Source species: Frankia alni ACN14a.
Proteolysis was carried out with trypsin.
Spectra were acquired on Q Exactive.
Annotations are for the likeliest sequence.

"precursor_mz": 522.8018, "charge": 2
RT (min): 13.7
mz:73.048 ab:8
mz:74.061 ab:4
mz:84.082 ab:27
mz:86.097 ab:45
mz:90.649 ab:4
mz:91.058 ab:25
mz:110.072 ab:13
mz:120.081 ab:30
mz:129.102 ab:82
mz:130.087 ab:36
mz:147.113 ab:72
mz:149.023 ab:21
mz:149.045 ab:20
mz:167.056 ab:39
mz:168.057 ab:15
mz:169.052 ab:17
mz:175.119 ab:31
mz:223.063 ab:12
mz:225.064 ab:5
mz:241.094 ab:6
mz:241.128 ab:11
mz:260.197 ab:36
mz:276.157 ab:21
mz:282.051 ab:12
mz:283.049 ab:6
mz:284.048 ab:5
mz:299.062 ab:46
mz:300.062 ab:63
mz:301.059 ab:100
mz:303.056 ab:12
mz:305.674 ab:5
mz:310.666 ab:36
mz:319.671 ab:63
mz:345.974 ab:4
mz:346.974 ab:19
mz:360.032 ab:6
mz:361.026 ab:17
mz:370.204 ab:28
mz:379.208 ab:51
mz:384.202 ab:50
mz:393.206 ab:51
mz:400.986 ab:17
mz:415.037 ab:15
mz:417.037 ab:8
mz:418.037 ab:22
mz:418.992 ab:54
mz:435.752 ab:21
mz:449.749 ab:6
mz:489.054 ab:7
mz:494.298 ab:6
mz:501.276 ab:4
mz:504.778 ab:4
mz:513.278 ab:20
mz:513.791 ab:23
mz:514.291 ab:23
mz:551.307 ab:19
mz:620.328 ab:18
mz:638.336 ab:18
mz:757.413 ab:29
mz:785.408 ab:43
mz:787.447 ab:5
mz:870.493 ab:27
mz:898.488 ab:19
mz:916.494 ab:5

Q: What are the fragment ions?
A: 147.113 is y1; 260.197 is y2; 494.298 is y4; 787.447 is y7; 551.307 is b5; 276.157 is b5 2+; 638.336 is b6; 319.671 is b6 2+; 785.408 is b7; 393.206 is b7 2+; 898.488 is b8; 449.749 is b8 2+; 129.102 is y1-H2O; 130.087 is y1-NH3; 241.128 is b2-NH3; 620.328 is b6-H2O; 310.666 is b6-H2O 2+; 384.202 is b7-H2O 2+; 74.061 is a1; 757.413 is a7; 870.493 is a8; 513.791 is precursor-H2O 2+; 514.291 is precursor-NH3 2+; 84.082 is immonium K-NH3; 86.097 is immonium L/I; 110.072 is immonium H; 120.081 is immonium F

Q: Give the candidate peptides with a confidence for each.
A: TRVGHSFIK (firm)

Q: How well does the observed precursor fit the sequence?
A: Expected m/z 522.8011; deviation +1.4 ppm.

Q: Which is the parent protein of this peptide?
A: Phosphohexose mutases (manB, Q0RR89), residues 300 to 308.